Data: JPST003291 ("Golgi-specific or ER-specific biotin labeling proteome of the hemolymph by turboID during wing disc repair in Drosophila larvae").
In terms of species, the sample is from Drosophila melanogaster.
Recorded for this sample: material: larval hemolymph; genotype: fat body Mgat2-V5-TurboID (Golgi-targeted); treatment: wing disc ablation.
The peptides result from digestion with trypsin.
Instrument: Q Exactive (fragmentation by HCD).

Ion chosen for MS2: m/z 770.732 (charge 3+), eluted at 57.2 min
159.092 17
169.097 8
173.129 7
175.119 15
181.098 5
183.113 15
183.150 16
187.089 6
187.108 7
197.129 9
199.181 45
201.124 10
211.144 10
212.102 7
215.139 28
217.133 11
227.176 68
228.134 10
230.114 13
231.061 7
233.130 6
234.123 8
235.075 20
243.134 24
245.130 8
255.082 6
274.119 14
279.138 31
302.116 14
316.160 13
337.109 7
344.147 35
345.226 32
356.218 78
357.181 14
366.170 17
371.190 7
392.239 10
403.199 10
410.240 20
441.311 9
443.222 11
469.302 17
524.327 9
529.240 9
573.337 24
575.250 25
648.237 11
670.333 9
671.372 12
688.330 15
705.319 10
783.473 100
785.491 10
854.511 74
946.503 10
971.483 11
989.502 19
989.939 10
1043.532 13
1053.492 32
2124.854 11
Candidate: N[Deamidated]DIVQELEADQSIAPIIDGIR
Assignment confidence: probable
Also possible: -
PTMs: deamidation on N1 | Theoretical neutral mass: 2309.1751 Da | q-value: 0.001 | Source protein: Apolipophorins (apolpp, Q9V496) | Position in protein: 2479-2499 | Precursor neutral mass: 2309.174 Da | Stretches of unproven order: N1-D2, Q5-I13, P15-I16, I17-D18, G19-I20
Identified fragments: 175.119 (y1); 345.226 (y3); 573.337 (y5); 783.473 (y7); 392.239 (y7^2+); 854.511 (y8); 231.061 (b2); 344.147 (b3); 443.222 (b4); 371.190 (int(QEL))